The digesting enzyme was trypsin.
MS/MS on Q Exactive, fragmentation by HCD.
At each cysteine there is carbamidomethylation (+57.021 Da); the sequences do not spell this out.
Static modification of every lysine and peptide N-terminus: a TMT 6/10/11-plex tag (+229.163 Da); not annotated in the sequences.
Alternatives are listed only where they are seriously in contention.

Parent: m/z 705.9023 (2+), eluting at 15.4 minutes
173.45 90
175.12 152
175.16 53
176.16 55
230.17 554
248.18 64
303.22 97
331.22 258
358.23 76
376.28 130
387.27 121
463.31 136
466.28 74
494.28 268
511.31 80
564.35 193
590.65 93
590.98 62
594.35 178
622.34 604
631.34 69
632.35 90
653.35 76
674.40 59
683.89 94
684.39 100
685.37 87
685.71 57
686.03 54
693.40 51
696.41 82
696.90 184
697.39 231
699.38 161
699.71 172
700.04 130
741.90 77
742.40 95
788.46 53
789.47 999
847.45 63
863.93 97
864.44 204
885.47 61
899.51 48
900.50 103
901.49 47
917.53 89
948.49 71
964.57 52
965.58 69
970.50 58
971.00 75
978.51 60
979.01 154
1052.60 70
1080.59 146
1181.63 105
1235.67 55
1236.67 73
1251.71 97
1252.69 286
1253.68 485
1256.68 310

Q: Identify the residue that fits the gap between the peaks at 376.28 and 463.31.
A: Subtraction gives 87.03, which matches the residue mass of serine (S) (87.03).

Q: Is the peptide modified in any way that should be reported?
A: No reportable modification.

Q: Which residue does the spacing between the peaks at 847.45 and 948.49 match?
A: Here the gap is 101.04, a match for threonine (T) with its residue mass of 101.05.

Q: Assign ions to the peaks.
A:
mz,ion
789.47,y5
622.34,b3
230.17,whole tag
494.28,b2
331.22,b1
697.39,parent-NH3++
564.35,y3
696.90,parent-H2O++
594.35,a3
1080.59,y7
463.31,y2
376.28,y1
900.50,y6-NH3
303.22,a1
917.53,y6
466.28,a2
948.49,b6
847.45,b5
674.40,y4-H2O
899.51,y6-H2O

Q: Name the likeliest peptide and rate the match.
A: TYQPQTSK
Confidence in the match: 0.99

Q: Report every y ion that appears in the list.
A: y1, y2, y3, y5, y6 and y7.

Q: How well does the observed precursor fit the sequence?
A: The expected m/z is 705.9033, making the error -1.4 ppm.

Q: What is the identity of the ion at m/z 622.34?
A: m/z 622.34, ion b3, the first 3 residues (TYQ), charge 1+.

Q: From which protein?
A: AP-4 complex subunit epsilon (At1g31730, Q8L7A9), residues 897 to 904 (not unique: other genes encoding it, 2).